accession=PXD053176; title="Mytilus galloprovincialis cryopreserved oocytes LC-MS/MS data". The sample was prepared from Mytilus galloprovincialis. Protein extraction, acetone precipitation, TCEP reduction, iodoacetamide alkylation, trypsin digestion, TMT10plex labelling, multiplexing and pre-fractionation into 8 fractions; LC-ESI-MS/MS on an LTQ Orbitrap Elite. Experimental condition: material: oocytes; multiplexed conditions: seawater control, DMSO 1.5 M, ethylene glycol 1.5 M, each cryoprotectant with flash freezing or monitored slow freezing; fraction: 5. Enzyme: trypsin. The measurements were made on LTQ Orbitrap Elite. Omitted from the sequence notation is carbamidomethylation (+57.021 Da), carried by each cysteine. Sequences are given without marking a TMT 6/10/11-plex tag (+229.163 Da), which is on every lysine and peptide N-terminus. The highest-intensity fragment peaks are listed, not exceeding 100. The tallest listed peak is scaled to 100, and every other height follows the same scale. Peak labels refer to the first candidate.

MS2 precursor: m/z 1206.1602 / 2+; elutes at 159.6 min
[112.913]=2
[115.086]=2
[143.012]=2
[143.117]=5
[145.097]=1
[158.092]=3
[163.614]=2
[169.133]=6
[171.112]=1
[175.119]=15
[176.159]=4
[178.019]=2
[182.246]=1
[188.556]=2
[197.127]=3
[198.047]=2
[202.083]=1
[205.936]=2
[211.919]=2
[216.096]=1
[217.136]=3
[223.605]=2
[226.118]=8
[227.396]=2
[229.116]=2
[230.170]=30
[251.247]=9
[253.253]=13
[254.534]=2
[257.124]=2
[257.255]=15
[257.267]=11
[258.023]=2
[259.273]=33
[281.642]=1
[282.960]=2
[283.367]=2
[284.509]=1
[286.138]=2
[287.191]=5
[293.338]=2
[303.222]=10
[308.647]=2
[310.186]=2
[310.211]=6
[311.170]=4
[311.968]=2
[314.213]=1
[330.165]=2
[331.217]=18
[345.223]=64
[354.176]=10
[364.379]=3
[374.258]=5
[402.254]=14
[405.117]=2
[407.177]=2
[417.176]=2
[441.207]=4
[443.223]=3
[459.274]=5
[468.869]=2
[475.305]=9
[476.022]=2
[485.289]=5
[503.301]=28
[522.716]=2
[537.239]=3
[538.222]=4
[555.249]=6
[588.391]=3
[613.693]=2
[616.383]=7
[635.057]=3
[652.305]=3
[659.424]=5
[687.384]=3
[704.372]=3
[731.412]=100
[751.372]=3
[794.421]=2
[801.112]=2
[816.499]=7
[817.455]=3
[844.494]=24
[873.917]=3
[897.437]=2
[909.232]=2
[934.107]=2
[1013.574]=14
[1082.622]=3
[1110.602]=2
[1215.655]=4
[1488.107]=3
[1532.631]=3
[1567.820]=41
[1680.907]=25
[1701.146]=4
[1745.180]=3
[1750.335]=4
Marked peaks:
| m/z | ion |
|---|---|
| 731.412 | b5 |
| 345.223 | y3 |
| 1567.820 | y14 |
| 230.170 | cleaved tag |
| 503.301 | b3 |
| 1680.907 | y15 |
| 844.494 | b6 |
| 331.217 | b1 |
| 175.119 | y1 |
| 1013.574 | y9 |
| 402.254 | b2 |
| 303.222 | a1 |
| 354.176 | int(PQQ) |
| 475.305 | a3 |
| 226.118 | int(PQ) |
| 816.499 | a6 |
| 616.383 | b4 |
| 555.249 | int(PQQSN) |
| 310.211 | int(PVI) |
| 169.133 | int(PV-CO) |
| 374.258 | a2 |
| 485.289 | b3-H2O |
| 143.117 | int(GI-CO) |
| 441.207 | int(PQQS) |
| 311.170 | int(NPV) |
| 817.455 | y7 |
| 443.223 | y4-NH3 |
| 704.372 | y6 |
| 588.391 | a4 |
| 197.127 | int(PV) |
| 652.305 | int(PQQSNP) |
| 158.092 | y1-NH3 |
| 1110.602 | y10-NH3 |
| 330.165 | int(TID) |
| 286.138 | int(IDG) |
| 417.176 | int(MIDG) |
| 257.124 | int(QQ) |
| 229.116 | int(ID) |
| 202.083 | int(SN) |
| 171.112 | int(GI) |
| 216.096 | int(QS) |
Top hit: TATIDIPQQSNPVIMIDGIR (0.99)
Modifications: only the fixed ones; Theoretical neutral mass: 2410.3093 Da; Precursor mass error: -1.4 ppm; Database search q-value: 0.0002; Source protein: Uncharacterized protein (MGAL_10B009191, A0A8B6F247); Location: 441-460; Neutral mass: 2410.306 Da; Order taken from the database: P7-N11, P12-V13, M15-D17, G18-I19